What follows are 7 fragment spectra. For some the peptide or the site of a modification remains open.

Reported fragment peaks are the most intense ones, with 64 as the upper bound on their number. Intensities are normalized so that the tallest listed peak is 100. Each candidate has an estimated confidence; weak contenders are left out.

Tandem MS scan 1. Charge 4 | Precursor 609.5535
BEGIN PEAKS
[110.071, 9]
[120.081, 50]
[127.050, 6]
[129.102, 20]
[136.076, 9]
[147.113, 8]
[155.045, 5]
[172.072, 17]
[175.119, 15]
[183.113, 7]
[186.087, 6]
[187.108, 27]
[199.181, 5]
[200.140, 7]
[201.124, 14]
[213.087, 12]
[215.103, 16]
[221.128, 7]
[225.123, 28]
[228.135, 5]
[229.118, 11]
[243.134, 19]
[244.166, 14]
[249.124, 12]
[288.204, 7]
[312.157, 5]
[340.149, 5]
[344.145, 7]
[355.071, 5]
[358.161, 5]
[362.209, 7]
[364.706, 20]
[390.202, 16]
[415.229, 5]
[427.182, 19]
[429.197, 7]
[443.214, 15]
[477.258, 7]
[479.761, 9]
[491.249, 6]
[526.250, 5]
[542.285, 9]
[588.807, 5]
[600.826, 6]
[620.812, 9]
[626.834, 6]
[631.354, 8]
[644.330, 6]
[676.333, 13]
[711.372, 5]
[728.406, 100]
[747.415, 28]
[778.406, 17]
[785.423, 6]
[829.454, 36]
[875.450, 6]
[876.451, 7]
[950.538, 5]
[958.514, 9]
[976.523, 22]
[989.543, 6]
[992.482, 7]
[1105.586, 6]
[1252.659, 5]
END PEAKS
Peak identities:
110.071  imm. H
129.102  y1-18
147.113  y1
187.108  a2
215.103  b2
244.166  y2
443.214  b4
542.285  b5
620.812  y10^2
676.333  y11-17^2
Candidate: VDIDVPDVDVQGPDW(+15.99)HLKM(+15.99)PK
Confidence: very weak
Close rivals: VDIDVPDVDVQGPDWH(+15.99)LKM(+15.99)PK (very weak)

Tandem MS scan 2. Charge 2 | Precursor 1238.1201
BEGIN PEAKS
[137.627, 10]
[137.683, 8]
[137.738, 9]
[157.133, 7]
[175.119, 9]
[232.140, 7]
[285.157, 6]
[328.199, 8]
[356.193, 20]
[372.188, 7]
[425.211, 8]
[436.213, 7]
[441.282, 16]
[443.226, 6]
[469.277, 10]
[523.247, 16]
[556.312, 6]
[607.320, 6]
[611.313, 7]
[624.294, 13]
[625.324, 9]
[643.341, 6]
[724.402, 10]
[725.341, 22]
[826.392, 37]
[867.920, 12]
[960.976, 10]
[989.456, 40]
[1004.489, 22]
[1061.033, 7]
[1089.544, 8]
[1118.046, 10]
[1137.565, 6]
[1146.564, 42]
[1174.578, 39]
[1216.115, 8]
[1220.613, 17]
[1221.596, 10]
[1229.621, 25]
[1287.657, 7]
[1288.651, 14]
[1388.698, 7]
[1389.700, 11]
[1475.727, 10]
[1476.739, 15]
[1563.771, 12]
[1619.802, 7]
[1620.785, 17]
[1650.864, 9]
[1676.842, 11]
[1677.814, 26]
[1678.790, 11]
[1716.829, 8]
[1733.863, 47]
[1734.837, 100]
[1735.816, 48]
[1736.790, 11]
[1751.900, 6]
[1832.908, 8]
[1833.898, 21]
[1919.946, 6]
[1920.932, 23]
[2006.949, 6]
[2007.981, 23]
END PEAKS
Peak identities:
157.133  a2
175.119  y1
285.157  int IGGG
328.199  a5
356.193  b5
436.213  y4
441.282  a6
469.277  b6
523.247  y5
556.312  b7
624.294  y6
625.324  b8-18
643.341  b8
724.402  b9-18
725.341  y7
826.392  y8
989.456  y9
1137.565  y24-17^2
1174.578  y10
1229.621  p-17^2
1287.657  y11
1388.698  y12
1389.700  y12 iso1
1475.727  y13
1476.739  y13 iso1
1619.802  y15
1676.842  y16
1716.829  y17-17
1733.863  y17
1832.908  y18
1833.898  b20-18
1919.946  y19
2006.949  y20
Candidate: AIGGGLSSVGGGSSTIK(+57.02)YTTTSSSSR
Confidence: strong
Theoretical neutral mass: 2474.2249 Da | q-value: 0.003

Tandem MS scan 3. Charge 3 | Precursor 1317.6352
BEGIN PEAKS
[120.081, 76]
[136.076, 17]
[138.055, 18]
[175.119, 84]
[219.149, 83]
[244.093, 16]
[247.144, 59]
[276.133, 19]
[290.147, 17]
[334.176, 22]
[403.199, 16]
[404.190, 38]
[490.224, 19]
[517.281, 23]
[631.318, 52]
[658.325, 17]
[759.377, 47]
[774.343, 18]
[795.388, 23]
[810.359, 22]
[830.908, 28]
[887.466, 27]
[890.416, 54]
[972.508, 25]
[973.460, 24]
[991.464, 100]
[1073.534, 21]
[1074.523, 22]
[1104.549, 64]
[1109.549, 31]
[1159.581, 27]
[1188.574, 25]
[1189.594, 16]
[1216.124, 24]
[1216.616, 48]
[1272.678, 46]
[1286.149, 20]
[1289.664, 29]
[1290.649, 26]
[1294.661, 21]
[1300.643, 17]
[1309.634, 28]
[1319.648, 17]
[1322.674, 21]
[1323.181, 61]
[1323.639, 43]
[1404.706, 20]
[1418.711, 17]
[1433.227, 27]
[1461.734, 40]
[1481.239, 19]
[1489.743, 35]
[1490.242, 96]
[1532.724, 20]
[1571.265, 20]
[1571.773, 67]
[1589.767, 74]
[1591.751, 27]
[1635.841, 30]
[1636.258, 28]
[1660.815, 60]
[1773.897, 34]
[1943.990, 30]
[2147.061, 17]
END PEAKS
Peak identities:
120.081  imm. F
136.076  imm. Y
175.119  y1
219.149  a2
244.093  int NE
247.144  b2
290.147  y2
334.176  b3
403.199  b4-18
404.190  y3
490.224  b5-18
517.281  y4
631.318  y5
759.377  y6
795.388  y13^2
810.359  b9
830.908  y14^2
890.416  y7
972.508  y17^2
973.460  y8-18
991.464  y8
1073.534  y19^2
1104.549  y9
1159.581  y21^2
1216.124  y22^2
1216.616  y22^2 iso1
1289.664  y10
1322.674  y25^2
1323.181  y25^2 iso1
1418.711  y11
1481.239  y29-17^2
1489.743  y29^2
1490.242  y29^2 iso1
1571.265  y30^2
1571.773  y13-18
1589.767  y13
1660.815  y14
1773.897  y15
1943.990  y17
Candidate: FVSSSSSGAYGGGYGGVLTASDGLLAGNEK(+57.02)LTMQNLNDR
Confidence: strong
Theoretical neutral mass: 3949.8752 Da | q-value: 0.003 | Organism: Homo sapiens

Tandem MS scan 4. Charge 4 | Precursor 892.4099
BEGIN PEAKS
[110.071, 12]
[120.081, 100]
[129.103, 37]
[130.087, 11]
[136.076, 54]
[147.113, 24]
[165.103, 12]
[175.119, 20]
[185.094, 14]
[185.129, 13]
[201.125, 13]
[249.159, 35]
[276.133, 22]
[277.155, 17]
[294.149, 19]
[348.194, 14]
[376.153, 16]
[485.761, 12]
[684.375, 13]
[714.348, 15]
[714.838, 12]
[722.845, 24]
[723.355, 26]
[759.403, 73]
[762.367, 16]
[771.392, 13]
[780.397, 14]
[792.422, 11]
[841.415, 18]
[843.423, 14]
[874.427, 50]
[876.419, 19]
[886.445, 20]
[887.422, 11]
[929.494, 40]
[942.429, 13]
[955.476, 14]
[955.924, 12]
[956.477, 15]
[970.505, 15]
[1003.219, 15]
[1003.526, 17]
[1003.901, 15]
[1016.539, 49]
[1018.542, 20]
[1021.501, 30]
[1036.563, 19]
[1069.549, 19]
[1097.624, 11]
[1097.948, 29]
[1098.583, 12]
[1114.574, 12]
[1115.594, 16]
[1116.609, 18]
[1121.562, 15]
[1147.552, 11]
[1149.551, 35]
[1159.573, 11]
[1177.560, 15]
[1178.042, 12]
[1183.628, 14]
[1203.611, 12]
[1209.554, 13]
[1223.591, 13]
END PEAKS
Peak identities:
110.071  imm. H
120.081  imm. F
129.103  y1-18
130.087  y1-17
147.113  y1
294.149  y2
348.194  int SFL
792.422  y7-64
874.427  b7
876.419  p-64^4
1021.501  b8
1121.562  a9
1149.551  b9
1159.573  y10-64
1209.554  y21^2
1223.591  y10
Candidate: FRC(+57.02)PEALFQPSFLGM(+15.99)ESC(+57.02)GIHETTFNSIM(+15.99)K
Confidence: very weak

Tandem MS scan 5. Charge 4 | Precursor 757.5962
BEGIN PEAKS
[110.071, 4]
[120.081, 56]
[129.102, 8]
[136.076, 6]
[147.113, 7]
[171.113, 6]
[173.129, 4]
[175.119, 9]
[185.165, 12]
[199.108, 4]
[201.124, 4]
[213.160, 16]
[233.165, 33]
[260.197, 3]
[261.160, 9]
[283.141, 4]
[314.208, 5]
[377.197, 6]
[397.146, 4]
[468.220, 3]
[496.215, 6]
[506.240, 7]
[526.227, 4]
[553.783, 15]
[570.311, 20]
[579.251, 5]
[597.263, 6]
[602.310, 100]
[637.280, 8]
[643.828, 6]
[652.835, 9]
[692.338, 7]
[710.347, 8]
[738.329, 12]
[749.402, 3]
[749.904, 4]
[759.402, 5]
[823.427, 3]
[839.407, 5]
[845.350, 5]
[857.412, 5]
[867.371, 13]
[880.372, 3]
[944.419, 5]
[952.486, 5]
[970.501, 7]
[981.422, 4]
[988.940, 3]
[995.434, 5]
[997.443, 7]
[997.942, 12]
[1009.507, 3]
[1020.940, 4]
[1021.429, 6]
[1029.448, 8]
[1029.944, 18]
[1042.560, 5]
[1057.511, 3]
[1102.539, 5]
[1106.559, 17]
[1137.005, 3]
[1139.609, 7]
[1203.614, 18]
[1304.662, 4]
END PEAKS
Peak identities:
110.071  imm. H
120.081  imm. F
175.119  y1
233.165  a2
261.160  b2
283.141  int PGQ
314.208  int VTI
377.197  y3
397.146  int SN(+0.98)GH
506.240  y4
526.227  int PGQQD
553.783  b11-18^2
637.280  y5
738.329  y6
839.407  b8-18
857.412  b8
867.371  y7
952.486  b9-18
970.501  b9
995.434  y8
997.443  y17-64^2
997.942  y17-64^2 iso1
1029.448  y17^2
1029.944  y17^2 iso1
1106.559  b11-18
1137.005  b20-17^2
Candidate: FLSN(+0.98)GHVTIPGQQDKDM(+15.99)FQETMEAMR
Confidence: strong
Theoretical neutral mass: 3026.3572 Da | Organism: Homo sapiens

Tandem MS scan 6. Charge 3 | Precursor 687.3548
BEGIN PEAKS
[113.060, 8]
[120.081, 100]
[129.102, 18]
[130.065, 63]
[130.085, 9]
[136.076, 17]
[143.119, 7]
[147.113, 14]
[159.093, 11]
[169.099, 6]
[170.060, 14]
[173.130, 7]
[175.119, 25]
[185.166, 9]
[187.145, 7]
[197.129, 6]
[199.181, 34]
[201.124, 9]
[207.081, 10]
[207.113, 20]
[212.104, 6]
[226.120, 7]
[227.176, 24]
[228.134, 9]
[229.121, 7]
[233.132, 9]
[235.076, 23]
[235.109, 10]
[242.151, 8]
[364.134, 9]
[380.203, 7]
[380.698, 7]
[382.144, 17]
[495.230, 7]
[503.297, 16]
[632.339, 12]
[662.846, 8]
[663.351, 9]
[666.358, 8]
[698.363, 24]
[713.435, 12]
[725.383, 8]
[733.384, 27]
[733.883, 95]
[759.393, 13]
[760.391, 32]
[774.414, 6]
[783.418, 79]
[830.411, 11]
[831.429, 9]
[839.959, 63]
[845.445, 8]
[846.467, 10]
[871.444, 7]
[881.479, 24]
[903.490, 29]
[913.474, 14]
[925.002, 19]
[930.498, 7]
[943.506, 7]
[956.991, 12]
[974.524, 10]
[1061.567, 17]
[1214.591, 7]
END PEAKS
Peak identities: none made
Candidate: no peptide assigned

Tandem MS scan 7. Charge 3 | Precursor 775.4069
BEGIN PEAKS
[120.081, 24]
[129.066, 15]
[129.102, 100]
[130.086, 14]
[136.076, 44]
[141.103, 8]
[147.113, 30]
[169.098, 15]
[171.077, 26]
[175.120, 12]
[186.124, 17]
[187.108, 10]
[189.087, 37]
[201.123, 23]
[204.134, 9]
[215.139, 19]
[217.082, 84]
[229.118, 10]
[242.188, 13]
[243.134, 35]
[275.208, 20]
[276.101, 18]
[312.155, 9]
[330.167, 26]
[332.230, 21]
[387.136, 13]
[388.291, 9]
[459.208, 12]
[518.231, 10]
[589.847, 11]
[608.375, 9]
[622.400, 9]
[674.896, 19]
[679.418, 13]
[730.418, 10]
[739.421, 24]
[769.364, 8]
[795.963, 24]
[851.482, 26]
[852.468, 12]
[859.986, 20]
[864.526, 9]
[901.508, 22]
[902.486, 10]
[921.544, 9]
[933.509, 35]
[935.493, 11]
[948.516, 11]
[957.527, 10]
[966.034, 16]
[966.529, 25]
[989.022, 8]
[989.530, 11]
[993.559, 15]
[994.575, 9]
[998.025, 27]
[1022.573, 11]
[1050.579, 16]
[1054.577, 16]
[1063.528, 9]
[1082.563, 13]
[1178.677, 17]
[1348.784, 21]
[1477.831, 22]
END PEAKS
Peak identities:
129.102  y1-18
130.086  y1-17
136.076  imm. Y
147.113  y1
189.087  a2
201.123  int DL-28
215.139  int LE-28
217.082  b2
229.118  int DL
242.188  int LK
243.134  int LE
276.101  int M(+15.99)Q
312.155  b3-18
330.167  b3
332.230  y2
459.208  b4
518.231  int LEM(+15.99)Q
589.847  y9^2
608.375  y4
674.896  y11^2
679.418  y5
730.418  y12-18^2
739.421  y12^2
795.963  y13^2
851.482  y14-17^2
859.986  y14^2
901.508  y15-64^2
921.544  y7
933.509  y15^2
966.034  y16-64^2
966.529  y16-64^2 iso1
989.022  y16-18^2
989.530  y16-17^2
998.025  y16^2
1022.573  y17-64^2
1050.579  y8
1054.577  y17^2
1178.677  y9
1348.784  y11
1477.831  y12
Candidate: TDLEM(+15.99)QIEGLKEELAYLK(+57.02)K
Confidence: weak
Close rivals: TDLEM(+15.99)QIEGLK(+57.02)EELAYLKK (very weak)

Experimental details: The sample was obtained from Homo sapiens. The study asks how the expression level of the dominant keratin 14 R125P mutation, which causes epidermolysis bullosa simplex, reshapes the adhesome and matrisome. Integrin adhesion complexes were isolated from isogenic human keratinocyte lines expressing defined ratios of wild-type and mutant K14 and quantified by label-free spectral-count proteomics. The peptides come from proteins digested with trypsin. The experiment used Q Exactive HF as its mass spectrometer.